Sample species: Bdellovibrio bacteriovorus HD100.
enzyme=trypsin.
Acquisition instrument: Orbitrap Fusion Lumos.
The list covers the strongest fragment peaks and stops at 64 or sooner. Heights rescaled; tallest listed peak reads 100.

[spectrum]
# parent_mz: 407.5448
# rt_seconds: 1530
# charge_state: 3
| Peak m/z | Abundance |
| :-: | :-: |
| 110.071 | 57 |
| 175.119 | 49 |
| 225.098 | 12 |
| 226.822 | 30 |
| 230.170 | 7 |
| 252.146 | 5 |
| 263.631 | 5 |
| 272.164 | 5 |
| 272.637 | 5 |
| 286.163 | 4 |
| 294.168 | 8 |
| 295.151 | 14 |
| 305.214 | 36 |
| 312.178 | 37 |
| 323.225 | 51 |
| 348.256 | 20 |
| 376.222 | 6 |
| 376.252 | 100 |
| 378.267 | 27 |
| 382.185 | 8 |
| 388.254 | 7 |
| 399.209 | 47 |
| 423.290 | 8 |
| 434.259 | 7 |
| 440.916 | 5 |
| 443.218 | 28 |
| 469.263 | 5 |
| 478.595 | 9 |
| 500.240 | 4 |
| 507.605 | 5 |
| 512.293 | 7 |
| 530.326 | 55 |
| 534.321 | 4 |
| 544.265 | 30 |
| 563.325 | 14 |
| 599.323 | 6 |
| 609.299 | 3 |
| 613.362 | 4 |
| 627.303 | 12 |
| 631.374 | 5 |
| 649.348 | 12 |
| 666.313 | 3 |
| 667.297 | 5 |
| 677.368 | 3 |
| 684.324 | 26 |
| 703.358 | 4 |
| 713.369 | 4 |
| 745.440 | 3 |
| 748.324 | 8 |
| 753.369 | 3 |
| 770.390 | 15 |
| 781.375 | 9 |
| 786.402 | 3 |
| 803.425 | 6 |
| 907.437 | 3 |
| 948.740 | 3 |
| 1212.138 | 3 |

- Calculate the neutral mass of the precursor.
  From (m/z − 1.00728) × 3 we get 1219.613 Da.

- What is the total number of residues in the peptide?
  8 residues in total.

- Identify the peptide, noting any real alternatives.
  (+304.21)-APGM(+15.99)TMHR, confident

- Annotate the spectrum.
  175.12: y(1)+, 312.18: y(2)+, 443.22: y(3)+, 544.27: y(4)+, 272.64: y(4)++, 748.32: y(6)+, 376.25: b(1)+, 530.33: b(3)+, 294.17: y(2)-H2O+, 295.15: y(2)-NH3+, 263.63: y(4)-H2O++, 627.30: y(5)-CH4SO+, 684.32: y(6)-CH4SO+, 781.38: y(7)-CH4SO+, 613.36: b(4)-CH4SO+, 348.26: a(1)+, 110.07: Imm-H, 305.21: tag ion

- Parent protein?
  Cytochrome c oxidase subunit 1 (ctaD, Q6MR14), residues 190 to 197.

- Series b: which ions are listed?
  b1 and b3.